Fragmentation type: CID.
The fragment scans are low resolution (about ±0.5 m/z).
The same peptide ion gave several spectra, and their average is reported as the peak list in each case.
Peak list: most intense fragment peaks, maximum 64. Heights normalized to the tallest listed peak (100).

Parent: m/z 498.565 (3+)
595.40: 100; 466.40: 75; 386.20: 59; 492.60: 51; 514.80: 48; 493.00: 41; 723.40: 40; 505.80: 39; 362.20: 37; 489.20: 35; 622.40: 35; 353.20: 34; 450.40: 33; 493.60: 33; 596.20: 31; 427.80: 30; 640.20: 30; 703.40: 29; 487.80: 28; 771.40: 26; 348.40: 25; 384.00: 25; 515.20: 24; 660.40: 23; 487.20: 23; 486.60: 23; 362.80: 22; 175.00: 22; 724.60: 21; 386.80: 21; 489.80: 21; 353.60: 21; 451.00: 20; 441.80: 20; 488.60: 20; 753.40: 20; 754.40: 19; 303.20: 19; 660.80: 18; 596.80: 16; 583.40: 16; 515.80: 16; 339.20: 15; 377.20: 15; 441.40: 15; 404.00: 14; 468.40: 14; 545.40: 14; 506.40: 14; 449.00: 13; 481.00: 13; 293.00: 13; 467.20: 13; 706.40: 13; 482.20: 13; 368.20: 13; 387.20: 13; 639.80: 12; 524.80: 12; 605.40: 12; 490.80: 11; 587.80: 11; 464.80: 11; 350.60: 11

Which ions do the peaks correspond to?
{"175.00": "y1 +R", "303.20": "y2 +Q", "466.40": "y3 +Y", "595.40": "y4 +E", "723.40": "y5 +Q", "362.20": "y5^2+", "427.80": "y6^2+ +M", "583.40": "b5", "771.40": "b7 +GM", "386.20": "b7^2+", "450.40": "b8^2+ +Q", "514.80": "b9^2+ +E", "660.40": "b11^2+ +YQ", "706.40": "y5-NH3", "339.20": "b3-H2O", "492.60": "parent-H2O^3+", "467.20": "y3 iso1", "724.60": "y5 iso1"}

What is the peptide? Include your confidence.
- ERAPEGMQEYQR, 99%

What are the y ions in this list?
y1, y2, y3, y4, y5 and y6.